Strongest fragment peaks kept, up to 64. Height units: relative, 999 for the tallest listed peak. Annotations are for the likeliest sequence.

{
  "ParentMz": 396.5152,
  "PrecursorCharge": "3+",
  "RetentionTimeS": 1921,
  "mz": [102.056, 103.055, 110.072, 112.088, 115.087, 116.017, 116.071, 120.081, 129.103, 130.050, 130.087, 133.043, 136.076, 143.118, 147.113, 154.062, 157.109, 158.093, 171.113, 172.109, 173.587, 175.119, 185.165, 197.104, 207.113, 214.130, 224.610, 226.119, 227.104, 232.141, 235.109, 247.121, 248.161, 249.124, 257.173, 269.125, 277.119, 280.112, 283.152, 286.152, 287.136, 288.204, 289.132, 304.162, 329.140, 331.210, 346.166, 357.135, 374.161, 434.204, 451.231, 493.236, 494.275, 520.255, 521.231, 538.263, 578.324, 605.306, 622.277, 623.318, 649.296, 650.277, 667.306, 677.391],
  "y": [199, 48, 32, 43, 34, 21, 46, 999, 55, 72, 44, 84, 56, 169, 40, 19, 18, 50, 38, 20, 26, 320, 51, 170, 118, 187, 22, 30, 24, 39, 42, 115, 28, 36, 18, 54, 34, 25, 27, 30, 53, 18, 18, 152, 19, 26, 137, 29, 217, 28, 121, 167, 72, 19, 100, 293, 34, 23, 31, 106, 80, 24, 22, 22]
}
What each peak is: 102.056 (E immonium) | 112.088 (R-NH3 immonium) | 120.081 (F immonium) | 133.043 (C(cam) immonium) | 157.109 (y1-H2O) | 158.093 (y1-NH3) | 175.119 (y1) | 197.104 (b2-NH3) | 207.113 (int SF-CO) | 214.130 (b2) | 226.119 (y3++) | 235.109 (int SF) | 249.124 (int FE-CO) | 277.119 (int FE) | 286.152 (y2-H2O) | 287.136 (y2-NH3) | 304.162 (y2) | 346.166 (a3) | 357.135 (b3-NH3) | 374.161 (b3) | 434.204 (y3-NH3) | 451.231 (y3) | 493.236 (a4) | 520.255 (y4-H2O) | 521.231 (b4) | 538.263 (y4) | 622.277 (a5) | 649.296 (y5-H2O) | 650.277 (b5) | 667.306 (y5)
Likeliest peptide: GRC(+57.02)FESFER
Conf.: 99%
PTMs: carbamidomethylation on C3
Elemental formula: C50H74N16O16S
Cleavages seen: 7 of 8
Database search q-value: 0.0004
Protein match: SMB domain-containing protein (F6VTD3)
Protein positions: 72-80
Taxon: Equus caballus
Stretches of unproven order: G1-R2

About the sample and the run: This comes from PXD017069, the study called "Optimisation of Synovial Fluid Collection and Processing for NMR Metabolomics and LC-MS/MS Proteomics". Sample source (organism): Equus caballus. Experimental condition: material: synovial fluid; digestion: Lys-C then trypsin. Proteins were proteolysed with trypsin. The measurements were made on Q Exactive.